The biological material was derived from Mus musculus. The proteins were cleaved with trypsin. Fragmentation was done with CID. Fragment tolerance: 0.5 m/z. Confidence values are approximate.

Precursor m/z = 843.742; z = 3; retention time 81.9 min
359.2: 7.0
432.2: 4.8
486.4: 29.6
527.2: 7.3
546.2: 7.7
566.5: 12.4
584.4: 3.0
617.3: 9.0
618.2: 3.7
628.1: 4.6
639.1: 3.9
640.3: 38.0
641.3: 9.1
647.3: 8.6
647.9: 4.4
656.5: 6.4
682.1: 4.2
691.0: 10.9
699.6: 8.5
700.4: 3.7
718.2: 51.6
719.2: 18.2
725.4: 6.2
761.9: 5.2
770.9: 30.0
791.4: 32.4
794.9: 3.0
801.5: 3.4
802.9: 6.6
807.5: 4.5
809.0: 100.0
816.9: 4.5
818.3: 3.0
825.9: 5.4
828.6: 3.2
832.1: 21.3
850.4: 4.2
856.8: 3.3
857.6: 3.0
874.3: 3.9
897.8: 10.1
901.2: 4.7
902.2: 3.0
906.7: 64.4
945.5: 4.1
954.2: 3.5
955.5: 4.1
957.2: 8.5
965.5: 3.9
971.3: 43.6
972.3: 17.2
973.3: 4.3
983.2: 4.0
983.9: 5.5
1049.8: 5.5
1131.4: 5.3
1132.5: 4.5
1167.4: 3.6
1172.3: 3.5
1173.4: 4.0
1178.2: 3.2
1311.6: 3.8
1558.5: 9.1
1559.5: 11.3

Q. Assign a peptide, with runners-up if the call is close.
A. [TMT6plex]-EPALPLDSDSGSC[Carbamidomethyl]PGVTANGEAR
Estimated confidence: very strong

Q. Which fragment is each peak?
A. y4 at 432.2, y5 at 546.2, y6 at 617.3, y7 at 718.2, y9 at 874.3, y10 at 971.3, y10++ at 486.4, y11 at 1131.4, y11++ at 566.5, y19++ at 945.5, b1 at 359.2, b3 at 527.2, b4 at 640.3, b6 at 850.4, b7 at 965.5, b9 at 1167.4, b11 at 1311.6, b12++ at 699.6, b13 at 1558.5, b15++ at 856.8, b16++ at 906.7, b17++ at 957.2, b11-H2O++ at 647.3, b12-H2O++ at 691.0, b13-H2O++ at 770.9, b16-H2O++ or b16-NH3++ at 897.8, y6 iso1 at 618.2, b4 iso1 at 641.3, y7 iso1 at 719.2, y10 iso1 at 972.3, y11 iso1 at 1132.5

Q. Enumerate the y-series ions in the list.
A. y4, y5, y6, y7, y9, y10, y11 and y19.

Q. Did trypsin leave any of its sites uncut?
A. No missed cleavages.

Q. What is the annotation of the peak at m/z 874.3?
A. It is y9 at m/z 874.3: the last 9 residues (GVTANGEAR), charge 1+.

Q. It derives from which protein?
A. Rho guanine nucleotide exchange factor 2 (Arhgef2, Q60875), residues 683 to 705.